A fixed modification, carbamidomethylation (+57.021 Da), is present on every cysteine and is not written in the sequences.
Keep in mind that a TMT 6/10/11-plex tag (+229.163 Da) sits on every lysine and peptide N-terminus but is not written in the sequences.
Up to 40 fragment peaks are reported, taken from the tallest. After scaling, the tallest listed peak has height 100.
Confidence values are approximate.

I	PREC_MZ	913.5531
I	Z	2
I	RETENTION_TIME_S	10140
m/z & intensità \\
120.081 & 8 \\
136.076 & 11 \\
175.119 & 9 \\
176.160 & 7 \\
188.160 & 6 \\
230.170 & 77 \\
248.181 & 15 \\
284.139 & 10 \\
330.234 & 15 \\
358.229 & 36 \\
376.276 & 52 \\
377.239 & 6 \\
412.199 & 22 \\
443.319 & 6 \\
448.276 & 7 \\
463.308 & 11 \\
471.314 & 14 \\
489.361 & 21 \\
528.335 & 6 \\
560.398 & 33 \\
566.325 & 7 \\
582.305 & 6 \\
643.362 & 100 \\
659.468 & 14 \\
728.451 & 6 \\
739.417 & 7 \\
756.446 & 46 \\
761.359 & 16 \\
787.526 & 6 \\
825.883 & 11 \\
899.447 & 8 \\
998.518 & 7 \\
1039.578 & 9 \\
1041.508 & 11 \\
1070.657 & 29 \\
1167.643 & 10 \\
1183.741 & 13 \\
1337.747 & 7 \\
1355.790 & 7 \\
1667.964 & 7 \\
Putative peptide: QLGDLPWQVAIK [0.99]
PTMs: only the fixed ones
Molecular formula: C80[13C]8H142N18[15N]2O21
Monoisotopic mass: 1825.0867 Da
Precursor error: +2.7 ppm
Intensity explained: 79%
Cleavages seen: 10 of 11
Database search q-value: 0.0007
Source protein: Complement factor I (CFI, P05156)
Residues: 347-358
Organism: Homo sapiens
Neutral mass: 1825.092 Da
Fragment ions: 643.36 [b4]; 230.17 [cleaved tag]; 376.28 [y1]; 756.45 [b5]; 358.23 [b1]; 560.40 [y3]; 1070.66 [y7]; 412.20 [internal-PWQ]; 489.36 [y2]; 330.23 [a1]; 471.31 [b2]; 659.47 [y4]; 1183.74 [y8]; 1167.64 [b8]; 284.14 [internal-PW]; 1039.58 [b7]; 739.42 [b5-NH3]; 1337.75 [b10]; 1355.79 [y10]; 728.45 [a5]; 528.34 [b3]; 787.53 [y5]; 582.31 [internal-PWQVA]; 443.32 [a2]

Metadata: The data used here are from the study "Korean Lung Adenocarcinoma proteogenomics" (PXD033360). Taxonomy: Homo sapiens. Recorded for this sample: material: lung tissue; clinical group: never-smoker lung adenocarcinoma without EGFR or ALK alteration; extract: tryptic peptides, high-pH reversed-phase fraction, global proteome; fraction: 19. Digestion of the proteins employed trypsin. How were the spectra acquired? On Q Exactive, using HCD.